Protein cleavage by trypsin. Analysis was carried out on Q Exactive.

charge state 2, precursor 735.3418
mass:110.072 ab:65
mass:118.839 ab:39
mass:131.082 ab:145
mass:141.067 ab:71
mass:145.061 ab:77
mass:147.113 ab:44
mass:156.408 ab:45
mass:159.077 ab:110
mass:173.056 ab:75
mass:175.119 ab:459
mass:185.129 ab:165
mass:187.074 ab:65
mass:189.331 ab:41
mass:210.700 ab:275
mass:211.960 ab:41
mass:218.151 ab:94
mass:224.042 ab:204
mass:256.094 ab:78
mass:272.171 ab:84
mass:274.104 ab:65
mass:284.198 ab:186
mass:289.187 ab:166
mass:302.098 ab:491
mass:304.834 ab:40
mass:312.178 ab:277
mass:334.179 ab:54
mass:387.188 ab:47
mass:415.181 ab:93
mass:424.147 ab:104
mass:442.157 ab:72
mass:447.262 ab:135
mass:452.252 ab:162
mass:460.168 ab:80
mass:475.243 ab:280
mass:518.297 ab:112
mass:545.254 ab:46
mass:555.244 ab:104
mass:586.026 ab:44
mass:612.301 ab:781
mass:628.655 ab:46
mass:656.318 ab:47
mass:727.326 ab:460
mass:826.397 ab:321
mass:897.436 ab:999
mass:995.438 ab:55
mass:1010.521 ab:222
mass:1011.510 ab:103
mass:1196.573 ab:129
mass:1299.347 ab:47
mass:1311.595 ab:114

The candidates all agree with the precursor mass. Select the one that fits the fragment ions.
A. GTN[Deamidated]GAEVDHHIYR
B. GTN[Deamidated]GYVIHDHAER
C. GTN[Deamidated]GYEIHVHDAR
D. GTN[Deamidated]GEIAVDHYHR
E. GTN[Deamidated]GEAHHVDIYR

D
Matched b and y fragment ions: 6 for A, 6 for B, 7 for C, 15 for D and 8 for E.

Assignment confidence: 99%
Annotated peaks: 110.072 imm(H) | 131.082 a2 | 141.067 b2-H2O | 145.061 internal N[Deamidated]G-CO | 159.077 b2 | 173.056 internal N[Deamidated]G | 175.119 y1 | 185.129 internal IA | 256.094 b3-H2O | 274.104 b3 | 284.198 internal IAV | 302.098 internal N[Deamidated]GE | 312.178 y2 | 415.181 internal N[Deamidated]GEI | 442.157 b5-H2O | 460.168 b5 | 475.243 y3 | 555.244 b6-H2O | 612.301 y4 | 656.318 y11(2+) | 727.326 y5 | 826.397 y6 | 897.436 y7 | 995.438 b10 | 1010.521 y8 | 1196.573 y10 | 1311.595 y11